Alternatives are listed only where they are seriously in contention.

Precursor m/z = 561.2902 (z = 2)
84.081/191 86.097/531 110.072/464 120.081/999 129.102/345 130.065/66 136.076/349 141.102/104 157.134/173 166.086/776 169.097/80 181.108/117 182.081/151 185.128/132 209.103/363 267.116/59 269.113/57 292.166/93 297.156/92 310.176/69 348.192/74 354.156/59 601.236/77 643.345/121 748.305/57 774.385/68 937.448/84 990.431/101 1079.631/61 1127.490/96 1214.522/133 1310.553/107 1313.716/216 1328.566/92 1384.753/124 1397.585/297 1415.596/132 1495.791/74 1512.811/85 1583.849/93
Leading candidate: LAYMGLYKY, 99%
Molecular formula: C55H80N10O13S; Theoretical neutral mass: 1120.5627 Da; Mass error: +2.8 ppm; Intensity explained: 28%; Protein: Guided entry of tail-anchored proteins factor CAMLG (CAMLG, P49069); Observed mass: 1120.566 Da; Residues whose order the peaks leave open: L1-A2, G5-Y7
Ions assigned:
imm K-NH3	84.081
imm L/I	86.097
imm Y	136.076
a2	157.134
y1	182.081
b2	185.128
y2-H2O	292.166
y2	310.176
b3	348.192
y5	643.345
y6	774.385
y7	937.448
Looks chimeric with: HAYDNFLEHSNSVF/3 at m/z 560.59, with y1 166.086, b2 209.103, b5 601.236, b6 748.305, b8 990.431, b9 1127.490, b10 1214.522, b11 1328.566, b12 1415.596

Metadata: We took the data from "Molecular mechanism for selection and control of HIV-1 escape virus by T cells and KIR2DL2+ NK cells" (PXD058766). Species in the dataset: Homo sapiens and Human immunodeficiency virus 1. Experimental condition: strain: CD4.221-C*12:02; material: B lymphoblastoid cells; treatment: HIV-1 NL4-3 PolV472A infection; genotype: virus Pol V472A mutant; time: 3 days post infection; extract: HLA class I peptides (W6/32 immunoprecipitation); fraction: even fraction pool. Enzyme field: none; sample not digested. Analysis was carried out on Q Exactive HF.